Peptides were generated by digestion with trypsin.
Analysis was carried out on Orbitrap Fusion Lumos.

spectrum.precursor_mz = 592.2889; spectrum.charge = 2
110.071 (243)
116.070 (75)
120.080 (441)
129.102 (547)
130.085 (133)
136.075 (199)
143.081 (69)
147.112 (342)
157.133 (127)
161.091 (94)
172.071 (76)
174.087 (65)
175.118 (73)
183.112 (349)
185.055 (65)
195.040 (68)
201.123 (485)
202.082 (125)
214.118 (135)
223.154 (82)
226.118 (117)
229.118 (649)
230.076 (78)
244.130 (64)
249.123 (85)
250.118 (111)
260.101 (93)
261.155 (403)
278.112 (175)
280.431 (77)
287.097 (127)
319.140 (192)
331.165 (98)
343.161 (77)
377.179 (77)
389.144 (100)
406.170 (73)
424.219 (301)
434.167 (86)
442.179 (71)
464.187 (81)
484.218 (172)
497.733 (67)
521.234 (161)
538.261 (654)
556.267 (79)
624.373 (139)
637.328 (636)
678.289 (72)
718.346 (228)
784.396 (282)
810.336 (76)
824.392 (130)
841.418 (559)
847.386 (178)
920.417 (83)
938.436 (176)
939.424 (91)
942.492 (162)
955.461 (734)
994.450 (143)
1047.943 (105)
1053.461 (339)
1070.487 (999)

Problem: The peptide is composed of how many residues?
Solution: Residue count: 10.

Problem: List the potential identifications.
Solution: IDNGFVNYNK
Conf.: very strong

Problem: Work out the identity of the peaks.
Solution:
120.080	imm F
129.102	y1-H2O
130.085	y1-NH3
136.075	imm Y
147.112	y1
172.071	internal NG
201.123	a2
202.082	internal DN-CO
214.118	internal VN
229.118	b2
230.076	internal DN
244.130	y2-NH3
250.118	internal NY-CO
261.155	y2
278.112	internal NY
287.097	internal DNG
319.140	internal NGF
343.161	b3
377.179	internal VNY
424.219	y3
434.167	internal DNGF
521.234	y4-NH3
538.261	y4
637.328	y5
784.396	y6
824.392	y7-NH3
841.418	y7
938.436	y8-NH3
955.461	y8
1053.461	y9-NH3
1070.487	y9

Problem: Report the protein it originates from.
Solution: AsmA family protein (Fjoh_1548, A5FJN3), residues 328 to 337.

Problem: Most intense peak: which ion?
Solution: That's y9 at m/z 1070.487, in other words the last 9 residues (DNGFVNYNK), charge 1+.